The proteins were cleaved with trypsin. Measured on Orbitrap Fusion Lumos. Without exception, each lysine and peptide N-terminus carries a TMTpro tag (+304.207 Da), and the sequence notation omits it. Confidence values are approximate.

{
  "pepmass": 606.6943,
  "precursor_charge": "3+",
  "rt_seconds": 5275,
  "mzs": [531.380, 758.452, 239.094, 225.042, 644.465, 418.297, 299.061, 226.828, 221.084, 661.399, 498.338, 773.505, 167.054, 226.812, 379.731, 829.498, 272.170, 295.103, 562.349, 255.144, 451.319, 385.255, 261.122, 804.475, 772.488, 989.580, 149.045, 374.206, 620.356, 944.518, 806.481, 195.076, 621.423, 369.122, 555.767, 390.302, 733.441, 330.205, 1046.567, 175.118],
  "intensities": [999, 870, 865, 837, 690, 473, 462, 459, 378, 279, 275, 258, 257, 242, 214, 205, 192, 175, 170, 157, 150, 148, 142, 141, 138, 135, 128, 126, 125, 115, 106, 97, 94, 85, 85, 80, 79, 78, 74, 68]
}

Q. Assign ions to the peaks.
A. 175.12 (y1+ +R); 272.17 (y2+ +P); 385.26 (y3+ +L); 498.34 (y4+ +L); 661.40 (y5+ +Y); 758.45 (y6+ +P); 379.73 (y6++); 829.50 (y7+ +A); 944.52 (y8+ +D); 418.30 (b1+ +L); 531.38 (b2+ +L); 644.47 (b3+ +I); 773.51 (b4+ +E); 989.58 (b6+ +TD); 255.14 (y2-NH3+); 390.30 (a1+); 261.12 (int PY); 374.21 (int PYL)

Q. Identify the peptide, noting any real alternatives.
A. LLIETDAPYLLPR
Match confidence: 99%

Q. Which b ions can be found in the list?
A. b1, b2, b3, b4 and b6.

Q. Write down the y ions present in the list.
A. y1, y2, y3, y4, y5, y6, y7 and y8.